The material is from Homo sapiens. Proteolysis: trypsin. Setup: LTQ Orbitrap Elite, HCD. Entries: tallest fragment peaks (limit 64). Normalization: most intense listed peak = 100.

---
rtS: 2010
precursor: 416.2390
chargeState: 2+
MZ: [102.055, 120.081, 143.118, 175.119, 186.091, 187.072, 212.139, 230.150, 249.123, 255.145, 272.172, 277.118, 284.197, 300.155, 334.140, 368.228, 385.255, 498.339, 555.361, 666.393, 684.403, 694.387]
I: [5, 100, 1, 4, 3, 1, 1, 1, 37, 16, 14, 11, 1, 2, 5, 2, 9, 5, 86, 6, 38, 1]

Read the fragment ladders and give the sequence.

The uncharged mass of the precursor at m/z 416.2390 (2+) is 830.463 Da.

y ions, from the C-terminus, starting at water plus a proton (19.018):
y1 175.119: +156.101 = R
y2 272.172: +97.053 = P
y3 385.255: +113.083 = L/I
y4 498.339: +113.084 = L/I
y5 555.361: +57.022 = G
y6 684.403: +129.042 = E
The whole peptide (MH+) lies 147.07 above the last y ion, matching F

b ladder from the N-terminus, baseline proton = 1.007:
b2 277.118: +276.111 = possibly E + F
b3 334.140: +57.022 = G

Match = FEGLLPR, mass (calc.) = 830.465 Da. The ladders do not distinguish L from I.

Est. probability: 0.99
Assignments: 175.12 is y1 | 272.17 is y2 | 385.26 is y3 | 498.34 is y4 | 555.36 is y5 | 684.40 is y6 | 277.12 is b2 | 334.14 is b3 | 255.15 is y2-NH3 | 368.23 is y3-NH3 | 666.39 is y6-H2O | 249.12 is a2 | 187.07 is int EG | 284.20 is int GLL | 300.16 is int EGL | 102.06 is E immonium | 120.08 is F immonium